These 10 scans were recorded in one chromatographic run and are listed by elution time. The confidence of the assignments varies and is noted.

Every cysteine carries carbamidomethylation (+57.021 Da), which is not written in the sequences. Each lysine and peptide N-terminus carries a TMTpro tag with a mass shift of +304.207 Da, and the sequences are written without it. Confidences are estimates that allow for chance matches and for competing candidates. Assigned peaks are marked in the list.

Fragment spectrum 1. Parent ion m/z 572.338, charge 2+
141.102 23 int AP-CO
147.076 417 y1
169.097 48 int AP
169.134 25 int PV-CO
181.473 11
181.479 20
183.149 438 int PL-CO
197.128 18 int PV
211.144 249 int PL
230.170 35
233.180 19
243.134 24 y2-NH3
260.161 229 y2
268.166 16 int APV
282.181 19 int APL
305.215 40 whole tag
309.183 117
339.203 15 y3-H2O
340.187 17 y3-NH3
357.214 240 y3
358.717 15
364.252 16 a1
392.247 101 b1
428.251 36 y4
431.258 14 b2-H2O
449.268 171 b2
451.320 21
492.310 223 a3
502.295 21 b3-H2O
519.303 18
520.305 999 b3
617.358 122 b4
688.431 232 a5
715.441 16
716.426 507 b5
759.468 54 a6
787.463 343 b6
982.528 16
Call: SGAPVAPLQ
P(correct): 99%
Formula: C45[13C]7H87N11[15N]2O15; Intensity explained: 94%; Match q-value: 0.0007; Peptide ends: one end was not made by the enzyme

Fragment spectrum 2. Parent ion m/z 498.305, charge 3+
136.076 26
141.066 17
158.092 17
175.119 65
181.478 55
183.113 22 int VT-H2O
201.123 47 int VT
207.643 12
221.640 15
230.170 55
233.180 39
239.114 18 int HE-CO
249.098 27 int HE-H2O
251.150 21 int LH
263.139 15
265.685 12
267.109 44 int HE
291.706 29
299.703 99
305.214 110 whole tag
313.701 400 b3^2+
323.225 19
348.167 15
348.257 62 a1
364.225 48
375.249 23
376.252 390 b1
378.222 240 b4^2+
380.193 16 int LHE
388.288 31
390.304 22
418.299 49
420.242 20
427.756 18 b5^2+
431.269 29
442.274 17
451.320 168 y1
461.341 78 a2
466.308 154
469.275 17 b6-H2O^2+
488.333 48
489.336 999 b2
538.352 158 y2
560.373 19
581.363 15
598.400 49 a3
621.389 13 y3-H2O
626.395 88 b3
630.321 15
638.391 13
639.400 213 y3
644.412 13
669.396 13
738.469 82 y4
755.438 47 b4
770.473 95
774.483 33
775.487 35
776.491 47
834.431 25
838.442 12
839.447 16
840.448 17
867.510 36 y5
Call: ALHEVTSK
P(correct): 99%
Formula: C54[13C]14H115N13[15N]4O19; Intensity explained: 72%; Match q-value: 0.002; Peptide ends: one end was not made by the enzyme

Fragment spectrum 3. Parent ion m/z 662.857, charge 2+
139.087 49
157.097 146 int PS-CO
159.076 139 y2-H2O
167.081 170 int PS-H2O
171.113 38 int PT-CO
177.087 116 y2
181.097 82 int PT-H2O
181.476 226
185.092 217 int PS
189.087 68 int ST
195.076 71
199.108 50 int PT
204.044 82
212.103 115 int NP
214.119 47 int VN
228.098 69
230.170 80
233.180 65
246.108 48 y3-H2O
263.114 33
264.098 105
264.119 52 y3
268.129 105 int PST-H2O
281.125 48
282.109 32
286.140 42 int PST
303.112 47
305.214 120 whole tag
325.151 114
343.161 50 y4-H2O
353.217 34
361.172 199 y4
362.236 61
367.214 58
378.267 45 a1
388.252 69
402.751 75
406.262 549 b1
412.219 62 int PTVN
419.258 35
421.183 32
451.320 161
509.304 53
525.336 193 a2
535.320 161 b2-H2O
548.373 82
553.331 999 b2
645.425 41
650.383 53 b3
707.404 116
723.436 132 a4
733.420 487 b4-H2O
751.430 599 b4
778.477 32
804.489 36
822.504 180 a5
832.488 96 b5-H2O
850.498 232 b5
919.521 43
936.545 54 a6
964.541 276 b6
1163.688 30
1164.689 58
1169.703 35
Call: TFPTVNPSTG
P(correct): 99%
Formula: C53[13C]7H94N12[15N]2O19; Intensity explained: 74%; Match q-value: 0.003; Peptide ends: one end was not made by the enzyme

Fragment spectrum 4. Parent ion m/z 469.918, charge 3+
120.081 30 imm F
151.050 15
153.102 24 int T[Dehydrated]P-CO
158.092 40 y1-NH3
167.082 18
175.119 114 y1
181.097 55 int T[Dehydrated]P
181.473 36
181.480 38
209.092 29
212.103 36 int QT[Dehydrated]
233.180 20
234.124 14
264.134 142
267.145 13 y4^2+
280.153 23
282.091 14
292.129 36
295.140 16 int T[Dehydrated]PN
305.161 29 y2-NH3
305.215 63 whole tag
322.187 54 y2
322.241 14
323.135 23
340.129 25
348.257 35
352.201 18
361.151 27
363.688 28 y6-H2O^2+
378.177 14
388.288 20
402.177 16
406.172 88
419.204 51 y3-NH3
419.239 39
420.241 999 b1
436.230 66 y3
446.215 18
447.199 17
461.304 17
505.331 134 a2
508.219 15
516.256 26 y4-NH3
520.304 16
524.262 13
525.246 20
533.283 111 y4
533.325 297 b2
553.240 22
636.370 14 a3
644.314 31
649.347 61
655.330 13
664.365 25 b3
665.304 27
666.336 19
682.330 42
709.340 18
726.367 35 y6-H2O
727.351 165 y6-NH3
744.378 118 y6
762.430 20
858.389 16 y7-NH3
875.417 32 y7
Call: DLMQT[Dehydrated]PNFR
P(correct): 90%
Formula: C56[13C]7H99N15[15N]2O17S; Intensity explained: 71%; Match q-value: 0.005

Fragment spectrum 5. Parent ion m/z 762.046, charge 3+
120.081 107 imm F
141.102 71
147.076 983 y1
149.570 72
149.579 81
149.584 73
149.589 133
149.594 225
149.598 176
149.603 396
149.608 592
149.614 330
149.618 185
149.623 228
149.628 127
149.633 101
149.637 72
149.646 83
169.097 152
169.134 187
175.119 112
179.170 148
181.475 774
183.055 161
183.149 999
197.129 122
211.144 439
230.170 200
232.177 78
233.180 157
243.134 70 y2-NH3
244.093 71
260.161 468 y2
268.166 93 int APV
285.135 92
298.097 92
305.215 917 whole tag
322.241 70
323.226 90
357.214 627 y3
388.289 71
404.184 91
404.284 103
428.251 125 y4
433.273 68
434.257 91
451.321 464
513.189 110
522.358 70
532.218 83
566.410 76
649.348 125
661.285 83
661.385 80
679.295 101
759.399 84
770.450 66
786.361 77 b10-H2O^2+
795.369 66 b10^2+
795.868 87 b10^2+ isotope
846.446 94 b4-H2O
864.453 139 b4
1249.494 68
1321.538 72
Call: W[Dioxidation]QNVHFHCSGAPVAPLQ
P(correct): 35%

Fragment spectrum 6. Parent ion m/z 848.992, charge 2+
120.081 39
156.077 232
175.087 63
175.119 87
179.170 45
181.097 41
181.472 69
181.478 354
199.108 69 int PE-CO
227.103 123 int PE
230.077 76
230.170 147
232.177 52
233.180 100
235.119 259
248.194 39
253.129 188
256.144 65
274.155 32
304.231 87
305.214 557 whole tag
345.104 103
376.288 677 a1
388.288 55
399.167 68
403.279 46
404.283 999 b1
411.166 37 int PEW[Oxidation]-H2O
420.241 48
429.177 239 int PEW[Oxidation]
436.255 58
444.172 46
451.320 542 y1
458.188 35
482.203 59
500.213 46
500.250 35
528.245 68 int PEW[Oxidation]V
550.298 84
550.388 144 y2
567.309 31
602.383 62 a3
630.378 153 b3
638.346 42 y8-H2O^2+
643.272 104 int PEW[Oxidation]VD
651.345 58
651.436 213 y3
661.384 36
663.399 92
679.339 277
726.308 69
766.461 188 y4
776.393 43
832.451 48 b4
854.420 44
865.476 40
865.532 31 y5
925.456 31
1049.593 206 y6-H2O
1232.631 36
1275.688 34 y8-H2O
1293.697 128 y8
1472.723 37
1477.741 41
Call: VPEW[Oxidation]VDTVK
P(correct): 75%

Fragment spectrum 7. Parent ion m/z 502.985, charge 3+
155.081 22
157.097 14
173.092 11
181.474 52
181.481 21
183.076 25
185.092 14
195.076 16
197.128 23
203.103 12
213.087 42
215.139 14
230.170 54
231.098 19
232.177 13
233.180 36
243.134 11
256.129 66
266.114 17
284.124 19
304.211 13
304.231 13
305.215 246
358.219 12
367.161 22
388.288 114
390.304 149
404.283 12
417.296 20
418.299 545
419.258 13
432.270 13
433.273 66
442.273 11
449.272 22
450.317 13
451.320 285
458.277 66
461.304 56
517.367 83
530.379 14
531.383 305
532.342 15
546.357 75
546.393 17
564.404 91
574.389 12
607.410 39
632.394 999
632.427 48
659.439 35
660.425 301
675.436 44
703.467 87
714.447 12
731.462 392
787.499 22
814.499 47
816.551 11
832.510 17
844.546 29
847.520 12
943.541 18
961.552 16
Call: not identified

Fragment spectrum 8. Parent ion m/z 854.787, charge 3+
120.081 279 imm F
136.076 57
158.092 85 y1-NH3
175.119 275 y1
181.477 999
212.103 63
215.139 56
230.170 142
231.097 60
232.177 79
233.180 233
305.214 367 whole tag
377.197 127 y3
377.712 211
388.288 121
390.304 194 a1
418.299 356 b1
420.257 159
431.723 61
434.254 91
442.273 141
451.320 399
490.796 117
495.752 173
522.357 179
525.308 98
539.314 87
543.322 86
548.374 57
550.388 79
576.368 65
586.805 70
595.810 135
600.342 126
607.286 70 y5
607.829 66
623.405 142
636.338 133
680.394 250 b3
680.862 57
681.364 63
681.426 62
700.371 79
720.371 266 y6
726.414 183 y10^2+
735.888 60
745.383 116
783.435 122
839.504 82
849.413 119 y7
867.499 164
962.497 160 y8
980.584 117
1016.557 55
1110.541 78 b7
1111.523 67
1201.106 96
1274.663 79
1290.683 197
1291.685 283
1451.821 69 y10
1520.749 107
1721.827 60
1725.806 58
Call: LFDSNNDGKLELTEMAR via the M+1 peak
P(correct): 50%
Not ruled out: LFDSNN[Deamidated]DGKLELTEMAR (25%); LFDSN[Deamidated]NDGKLELTEMAR (15%)

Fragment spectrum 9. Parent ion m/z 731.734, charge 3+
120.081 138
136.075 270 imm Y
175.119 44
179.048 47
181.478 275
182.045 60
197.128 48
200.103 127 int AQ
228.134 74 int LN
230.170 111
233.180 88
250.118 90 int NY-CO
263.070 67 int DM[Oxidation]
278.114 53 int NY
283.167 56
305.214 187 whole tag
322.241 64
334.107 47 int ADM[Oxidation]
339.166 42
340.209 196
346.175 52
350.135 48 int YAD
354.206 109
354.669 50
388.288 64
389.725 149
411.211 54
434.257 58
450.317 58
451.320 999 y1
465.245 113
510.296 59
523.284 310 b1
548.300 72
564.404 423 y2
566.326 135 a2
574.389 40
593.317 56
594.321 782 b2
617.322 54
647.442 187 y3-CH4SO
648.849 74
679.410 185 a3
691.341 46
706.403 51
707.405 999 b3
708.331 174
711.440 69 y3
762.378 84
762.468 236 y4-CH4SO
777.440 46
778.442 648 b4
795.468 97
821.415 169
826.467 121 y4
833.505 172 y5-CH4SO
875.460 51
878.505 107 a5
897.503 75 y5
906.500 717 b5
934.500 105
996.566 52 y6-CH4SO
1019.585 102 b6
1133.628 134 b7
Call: W[Dioxidation]AIAQLNYADM[Oxidation]LK
P(correct): 90%
Formula: C87[13C]14H159N19[15N]4O28S; Intensity explained: 71%; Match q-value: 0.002

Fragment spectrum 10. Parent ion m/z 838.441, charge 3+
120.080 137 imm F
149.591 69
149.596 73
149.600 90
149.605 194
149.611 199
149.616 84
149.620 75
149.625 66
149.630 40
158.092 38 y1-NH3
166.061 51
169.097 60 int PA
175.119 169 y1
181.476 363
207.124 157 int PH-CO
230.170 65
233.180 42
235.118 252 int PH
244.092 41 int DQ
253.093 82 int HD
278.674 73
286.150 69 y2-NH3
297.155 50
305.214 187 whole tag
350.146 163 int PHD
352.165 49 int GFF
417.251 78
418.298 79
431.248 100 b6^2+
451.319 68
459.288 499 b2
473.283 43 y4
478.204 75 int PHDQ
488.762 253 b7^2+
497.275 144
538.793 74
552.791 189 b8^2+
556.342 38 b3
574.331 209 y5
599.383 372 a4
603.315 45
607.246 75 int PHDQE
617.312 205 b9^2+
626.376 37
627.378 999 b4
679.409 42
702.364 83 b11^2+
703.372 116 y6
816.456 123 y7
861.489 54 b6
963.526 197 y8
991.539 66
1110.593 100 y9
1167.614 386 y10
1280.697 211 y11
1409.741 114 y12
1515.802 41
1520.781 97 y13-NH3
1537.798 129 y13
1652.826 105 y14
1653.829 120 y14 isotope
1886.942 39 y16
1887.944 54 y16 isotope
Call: PGPAPHDQELGFFLETGLQR
P(correct): 99%
Formula: C108[13C]7H174N28[15N]2O33; Intensity explained: 74%; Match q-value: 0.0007

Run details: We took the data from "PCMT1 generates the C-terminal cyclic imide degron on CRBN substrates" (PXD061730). The study's record names Homo sapiens and Mus musculus. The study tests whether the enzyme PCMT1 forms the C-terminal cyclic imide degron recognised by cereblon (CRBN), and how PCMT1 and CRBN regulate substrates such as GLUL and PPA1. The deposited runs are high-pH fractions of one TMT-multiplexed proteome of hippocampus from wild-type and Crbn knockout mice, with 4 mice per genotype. Sample details: run type: fraction series; material: hippocampus; tmt channels: wild type and Crbn knockout mice (4 each); fraction: 10. The proteins had been digested by trypsin. Precursors were fragmented using HCD; instrument: Orbitrap Eclipse.